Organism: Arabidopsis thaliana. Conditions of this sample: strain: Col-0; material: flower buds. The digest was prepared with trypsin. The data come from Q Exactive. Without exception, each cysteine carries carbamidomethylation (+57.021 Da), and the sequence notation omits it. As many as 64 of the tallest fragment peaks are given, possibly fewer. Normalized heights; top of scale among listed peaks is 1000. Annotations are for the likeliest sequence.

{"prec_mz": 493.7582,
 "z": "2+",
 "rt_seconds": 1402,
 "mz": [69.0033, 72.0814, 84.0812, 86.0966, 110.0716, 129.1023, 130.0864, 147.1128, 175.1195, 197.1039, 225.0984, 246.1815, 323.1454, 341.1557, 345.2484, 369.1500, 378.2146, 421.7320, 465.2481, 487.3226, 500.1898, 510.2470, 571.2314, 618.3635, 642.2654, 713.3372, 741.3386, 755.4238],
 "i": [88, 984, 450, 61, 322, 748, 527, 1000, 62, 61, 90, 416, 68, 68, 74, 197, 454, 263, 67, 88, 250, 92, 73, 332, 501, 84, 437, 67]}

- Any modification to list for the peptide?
  No modification to report.

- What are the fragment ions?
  {"y1 +K": 147.1128, "y2 +V": 246.1815, "y3 +V": 345.2484, "y5 +AA": 487.3226, "y6 +M": 618.3635, "y7 +H": 755.4238, "y7++": 378.2146, "y8++ +S": 421.7320, "y9++ +S": 465.2481, "b4": 369.1500, "b5 +M": 500.1898, "b6 +A": 571.2314, "b7 +A": 642.2654, "b8 +V": 741.3386, "y1-H2O": 129.1023, "y1-NH3": 130.0864, "a4": 341.1557, "a8": 713.3372, "SH-CO internal": 197.1039, "SH internal": 225.0984, "imm V": 72.0814, "imm K-NH3": 84.0812, "imm H": 110.0716}

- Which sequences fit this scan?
  GSSHMAAVVK 0.99